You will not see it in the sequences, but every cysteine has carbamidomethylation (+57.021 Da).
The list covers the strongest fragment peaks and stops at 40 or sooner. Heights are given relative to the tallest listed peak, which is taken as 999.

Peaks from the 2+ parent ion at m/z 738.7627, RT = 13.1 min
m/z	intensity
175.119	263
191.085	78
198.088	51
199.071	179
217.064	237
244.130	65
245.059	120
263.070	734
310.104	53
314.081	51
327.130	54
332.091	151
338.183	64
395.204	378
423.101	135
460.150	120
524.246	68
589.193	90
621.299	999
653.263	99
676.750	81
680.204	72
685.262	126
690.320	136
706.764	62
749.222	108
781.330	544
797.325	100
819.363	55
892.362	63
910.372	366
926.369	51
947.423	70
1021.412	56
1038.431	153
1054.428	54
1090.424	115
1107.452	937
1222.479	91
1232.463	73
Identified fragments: no assignments
Best hit: no confident match
Precursor neutral mass: 1475.511 Da

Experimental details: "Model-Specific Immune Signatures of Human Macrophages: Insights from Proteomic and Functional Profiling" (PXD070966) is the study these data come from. The specimen is from Homo sapiens. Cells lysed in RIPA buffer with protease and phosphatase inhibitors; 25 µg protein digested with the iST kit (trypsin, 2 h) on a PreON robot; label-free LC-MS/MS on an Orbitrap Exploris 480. Sample conditions: material: PBMC-derived macrophages; treatment: IFN-gamma; dose: 10 ng/mL; time: 48 h; medium: RPMI-1640 with 5% human serum and M-CSF. Peptides were generated by digestion with trypsin. Run on Orbitrap Exploris 480, fragmented with HCD.